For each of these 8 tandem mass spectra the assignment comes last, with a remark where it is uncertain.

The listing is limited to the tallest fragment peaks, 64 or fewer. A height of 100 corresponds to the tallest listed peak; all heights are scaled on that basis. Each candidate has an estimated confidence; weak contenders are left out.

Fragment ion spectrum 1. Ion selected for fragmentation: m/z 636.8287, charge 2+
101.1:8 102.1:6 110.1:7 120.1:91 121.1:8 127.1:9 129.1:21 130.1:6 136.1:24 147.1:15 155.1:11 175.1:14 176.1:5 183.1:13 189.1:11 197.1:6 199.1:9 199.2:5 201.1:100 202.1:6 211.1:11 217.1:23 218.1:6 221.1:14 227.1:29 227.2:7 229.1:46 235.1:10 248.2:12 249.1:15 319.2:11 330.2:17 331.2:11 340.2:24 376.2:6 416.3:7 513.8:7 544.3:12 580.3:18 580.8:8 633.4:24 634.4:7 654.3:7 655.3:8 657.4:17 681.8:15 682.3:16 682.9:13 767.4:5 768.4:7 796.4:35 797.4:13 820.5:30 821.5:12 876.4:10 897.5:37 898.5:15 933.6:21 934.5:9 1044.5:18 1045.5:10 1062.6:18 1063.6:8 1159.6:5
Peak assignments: -
Best match: unidentified

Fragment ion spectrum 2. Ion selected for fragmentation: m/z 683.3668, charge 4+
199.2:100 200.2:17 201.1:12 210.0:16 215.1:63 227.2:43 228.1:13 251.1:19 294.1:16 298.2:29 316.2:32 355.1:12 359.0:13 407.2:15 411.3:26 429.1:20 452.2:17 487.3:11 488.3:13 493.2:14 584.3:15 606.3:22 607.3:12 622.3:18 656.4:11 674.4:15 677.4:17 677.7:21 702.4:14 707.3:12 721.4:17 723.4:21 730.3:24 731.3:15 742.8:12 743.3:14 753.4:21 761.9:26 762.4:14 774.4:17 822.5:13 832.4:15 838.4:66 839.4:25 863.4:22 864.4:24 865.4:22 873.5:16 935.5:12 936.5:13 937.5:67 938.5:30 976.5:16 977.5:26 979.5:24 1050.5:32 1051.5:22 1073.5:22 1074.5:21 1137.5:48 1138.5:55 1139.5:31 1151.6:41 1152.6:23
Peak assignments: -
Best match: none found

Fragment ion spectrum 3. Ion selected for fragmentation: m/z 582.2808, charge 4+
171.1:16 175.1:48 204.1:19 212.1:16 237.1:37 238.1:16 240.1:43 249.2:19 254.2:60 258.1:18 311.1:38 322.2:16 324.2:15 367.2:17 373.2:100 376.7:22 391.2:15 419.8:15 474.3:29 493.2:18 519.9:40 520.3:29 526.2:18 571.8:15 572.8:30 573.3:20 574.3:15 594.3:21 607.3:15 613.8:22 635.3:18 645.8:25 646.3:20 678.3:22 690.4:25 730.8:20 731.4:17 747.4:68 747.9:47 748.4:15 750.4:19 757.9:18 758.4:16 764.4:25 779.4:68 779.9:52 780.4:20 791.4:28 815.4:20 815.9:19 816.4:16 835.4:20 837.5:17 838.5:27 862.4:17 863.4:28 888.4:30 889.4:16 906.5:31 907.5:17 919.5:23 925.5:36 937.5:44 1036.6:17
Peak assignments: -
Best match: no reliable match

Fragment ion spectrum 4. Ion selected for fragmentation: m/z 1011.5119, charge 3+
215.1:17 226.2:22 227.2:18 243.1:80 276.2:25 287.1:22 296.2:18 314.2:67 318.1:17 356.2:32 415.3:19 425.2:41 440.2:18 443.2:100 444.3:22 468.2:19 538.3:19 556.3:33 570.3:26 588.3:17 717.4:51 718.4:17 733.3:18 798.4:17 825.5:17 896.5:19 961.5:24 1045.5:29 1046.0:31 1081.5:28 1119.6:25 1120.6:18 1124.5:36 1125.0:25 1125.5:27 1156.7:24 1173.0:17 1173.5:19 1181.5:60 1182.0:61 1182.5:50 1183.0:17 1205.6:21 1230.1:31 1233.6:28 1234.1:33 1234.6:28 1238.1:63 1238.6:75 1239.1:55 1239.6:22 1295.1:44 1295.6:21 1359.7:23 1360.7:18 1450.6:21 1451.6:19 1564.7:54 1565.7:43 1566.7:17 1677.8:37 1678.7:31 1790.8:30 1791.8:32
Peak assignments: -
Best match: no confident match

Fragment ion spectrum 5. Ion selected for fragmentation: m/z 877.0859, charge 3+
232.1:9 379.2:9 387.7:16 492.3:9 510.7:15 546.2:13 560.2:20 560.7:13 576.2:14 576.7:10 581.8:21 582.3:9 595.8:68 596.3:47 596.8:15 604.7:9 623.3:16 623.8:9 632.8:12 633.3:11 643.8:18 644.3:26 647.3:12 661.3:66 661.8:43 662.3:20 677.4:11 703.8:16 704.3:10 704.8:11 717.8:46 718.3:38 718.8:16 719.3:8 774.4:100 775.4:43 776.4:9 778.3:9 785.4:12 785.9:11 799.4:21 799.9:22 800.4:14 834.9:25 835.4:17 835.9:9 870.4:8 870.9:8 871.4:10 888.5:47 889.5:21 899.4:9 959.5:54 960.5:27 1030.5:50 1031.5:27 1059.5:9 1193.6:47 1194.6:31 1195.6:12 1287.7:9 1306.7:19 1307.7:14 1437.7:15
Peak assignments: -
Best match: not identified

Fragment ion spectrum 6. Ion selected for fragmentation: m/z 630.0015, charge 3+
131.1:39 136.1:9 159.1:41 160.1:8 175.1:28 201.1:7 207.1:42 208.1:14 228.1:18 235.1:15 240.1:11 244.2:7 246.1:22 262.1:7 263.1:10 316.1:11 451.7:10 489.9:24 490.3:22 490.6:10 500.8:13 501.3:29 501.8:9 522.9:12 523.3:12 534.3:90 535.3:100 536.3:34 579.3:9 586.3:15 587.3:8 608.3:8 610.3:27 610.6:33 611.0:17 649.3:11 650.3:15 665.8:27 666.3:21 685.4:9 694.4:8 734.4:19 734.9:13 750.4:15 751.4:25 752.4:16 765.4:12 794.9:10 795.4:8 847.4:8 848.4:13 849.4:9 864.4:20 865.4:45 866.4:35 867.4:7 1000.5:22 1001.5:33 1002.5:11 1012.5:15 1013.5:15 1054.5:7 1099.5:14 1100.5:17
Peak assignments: 175.1 (y(1)), 244.2 (y(2)-H2O), 262.1 (y(2)), 500.8 (y(10)++), 751.4 (b(6)), 752.4 (b(6) 13C), 765.4 (y(14)++), 847.4 (b(8)-H3PO4), 865.4 (y(16)++)
Best match: [+42.0106]-DLSLLS[+79.9663]HGGRVIVVGSR picked at isotope +1
Assignment confidence: about even, 55%
Other possibilities: [+42.0106]-DLS[+79.9663]LLSHGGRVIVVGSR picked at isotope +1, less likely, 10%
The site of the modification is ambiguous.

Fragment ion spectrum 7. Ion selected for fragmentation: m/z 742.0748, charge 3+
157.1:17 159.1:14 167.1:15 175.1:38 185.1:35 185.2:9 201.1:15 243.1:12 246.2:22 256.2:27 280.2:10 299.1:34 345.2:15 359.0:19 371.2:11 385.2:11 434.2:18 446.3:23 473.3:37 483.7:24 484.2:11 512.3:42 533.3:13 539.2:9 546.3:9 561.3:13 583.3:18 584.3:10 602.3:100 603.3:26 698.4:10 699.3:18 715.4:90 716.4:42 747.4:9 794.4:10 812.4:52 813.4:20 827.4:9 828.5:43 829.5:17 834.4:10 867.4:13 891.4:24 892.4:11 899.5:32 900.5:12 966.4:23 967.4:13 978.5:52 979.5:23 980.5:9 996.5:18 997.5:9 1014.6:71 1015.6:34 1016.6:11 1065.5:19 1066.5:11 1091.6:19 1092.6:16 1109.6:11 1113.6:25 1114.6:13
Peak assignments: -
Best match: none found

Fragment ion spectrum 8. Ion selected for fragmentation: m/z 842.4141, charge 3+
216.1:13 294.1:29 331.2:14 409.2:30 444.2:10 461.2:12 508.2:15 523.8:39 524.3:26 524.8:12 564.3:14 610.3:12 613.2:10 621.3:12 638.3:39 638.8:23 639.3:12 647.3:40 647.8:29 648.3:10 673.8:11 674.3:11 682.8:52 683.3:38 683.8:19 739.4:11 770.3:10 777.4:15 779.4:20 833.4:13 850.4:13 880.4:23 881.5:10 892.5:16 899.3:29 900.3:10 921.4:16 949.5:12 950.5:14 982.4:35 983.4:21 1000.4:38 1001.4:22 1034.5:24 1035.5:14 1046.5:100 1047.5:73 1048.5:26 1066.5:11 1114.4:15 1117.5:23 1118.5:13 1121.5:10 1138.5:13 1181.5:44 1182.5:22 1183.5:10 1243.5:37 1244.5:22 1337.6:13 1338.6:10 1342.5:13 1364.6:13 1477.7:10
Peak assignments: -
Best match: unknown

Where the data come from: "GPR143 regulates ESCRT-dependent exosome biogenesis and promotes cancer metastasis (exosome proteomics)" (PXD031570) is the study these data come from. The sample material stems from Homo sapiens. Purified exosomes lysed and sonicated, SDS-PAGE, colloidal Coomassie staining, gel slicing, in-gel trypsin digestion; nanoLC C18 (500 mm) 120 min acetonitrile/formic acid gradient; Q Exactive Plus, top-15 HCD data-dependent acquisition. Fragment masses are of low resolution, good to about 0.5 m/z.